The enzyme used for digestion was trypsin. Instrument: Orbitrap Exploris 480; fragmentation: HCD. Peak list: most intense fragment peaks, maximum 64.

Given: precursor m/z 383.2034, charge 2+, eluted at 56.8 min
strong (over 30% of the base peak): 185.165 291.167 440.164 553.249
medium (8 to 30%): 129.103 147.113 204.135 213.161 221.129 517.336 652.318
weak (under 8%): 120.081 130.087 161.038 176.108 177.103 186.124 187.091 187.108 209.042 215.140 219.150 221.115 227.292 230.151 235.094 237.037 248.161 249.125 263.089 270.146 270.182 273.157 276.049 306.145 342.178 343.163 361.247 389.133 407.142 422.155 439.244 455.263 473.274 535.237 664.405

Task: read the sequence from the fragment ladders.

A neutral mass of 764.392 Da follows from the precursor at m/z 383.2034 with charge 2+.

Take water plus a proton (19.018) as the start and read the y series from the C-terminus:
y1 147.113: +128.095 = K
y2 204.135: +57.022 = G
y3 291.167: +87.032 = S
y4 440.164: +148.997 = C(+45.99)
y5 553.249: +113.085 = L/I
y6 652.318: +99.069 = V
From the end of the y ladder to the whole peptide (MH+): 113.08 = L/I

LVLC[Methylthio]SGK, calculated mass 764.392 Da, is the peptide that was matched. These steps cannot tell L from I.

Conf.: high
Ion assignments: 147.113: y1 | 204.135: y2 | 291.167: y3 | 440.164: y4 | 553.249: y5 | 652.318: y6 | 213.161: b2 | 129.103: y1-H2O | 130.087: y1-NH3 | 186.124: y2-H2O | 187.108: y2-NH3 | 273.157: y3-H2O | 422.155: y4-H2O | 535.237: y5-H2O | 185.165: a2 | 209.042: int(C[Methylthio]S-CO) | 235.094: int(LC[Methylthio]-CO) | 237.037: int(C[Methylthio]S) | 263.089: int(LC[Methylthio]) | 407.142: int(LC[Methylthio]SG)